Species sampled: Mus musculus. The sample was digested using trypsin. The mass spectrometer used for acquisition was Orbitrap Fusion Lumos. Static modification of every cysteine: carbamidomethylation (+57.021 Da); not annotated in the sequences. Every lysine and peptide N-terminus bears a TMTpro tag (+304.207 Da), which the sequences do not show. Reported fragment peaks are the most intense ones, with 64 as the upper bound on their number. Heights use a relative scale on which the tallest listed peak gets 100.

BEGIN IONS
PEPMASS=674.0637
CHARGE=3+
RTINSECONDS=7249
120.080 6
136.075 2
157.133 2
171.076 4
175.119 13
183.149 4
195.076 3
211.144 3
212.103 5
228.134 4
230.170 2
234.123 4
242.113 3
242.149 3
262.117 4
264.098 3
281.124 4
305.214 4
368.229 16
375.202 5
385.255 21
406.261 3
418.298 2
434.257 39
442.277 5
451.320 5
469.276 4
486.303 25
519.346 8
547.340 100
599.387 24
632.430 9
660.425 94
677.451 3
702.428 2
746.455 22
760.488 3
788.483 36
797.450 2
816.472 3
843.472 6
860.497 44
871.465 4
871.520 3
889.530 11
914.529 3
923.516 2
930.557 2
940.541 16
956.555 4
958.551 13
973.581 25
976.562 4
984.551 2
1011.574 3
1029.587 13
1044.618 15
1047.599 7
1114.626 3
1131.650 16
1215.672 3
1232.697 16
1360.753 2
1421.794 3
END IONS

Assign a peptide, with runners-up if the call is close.
ELIQTSALNFLTPLR (high, 99%)

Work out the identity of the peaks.
175.119 [y1]; 385.255 [y3]; 486.303 [y4]; 599.387 [y5]; 746.455 [y6]; 860.497 [y7]; 973.581 [y8]; 1044.618 [y9]; 1131.650 [y10]; 1232.697 [y11]; 1360.753 [y12]; 434.257 [b1]; 547.340 [b2]; 660.425 [b3]; 788.483 [b4]; 889.530 [b5]; 976.562 [b6]; 1047.599 [b7]; 1421.794 [b10]; 368.229 [y3-NH3]; 469.276 [y4-NH3]; 843.472 [y7-NH3]; 956.555 [y8-NH3]; 1114.626 [y10-NH3]; 1215.672 [y11-NH3]; 871.520 [b5-H2O]; 958.551 [b6-H2O]; 1029.587 [b7-H2O]; 406.261 [a1]; 519.346 [a2]; 632.430 [a3]; 760.488 [a4]; 183.149 [internal PL-CO]; 211.144 [internal PL]; 228.134 [internal LN]; 234.123 [internal NF-CO]; 242.149 [internal IQ]; 262.117 [internal NF]; 375.202 [internal LNF]; 120.080 [imm(F)]; 305.214 [intact tag]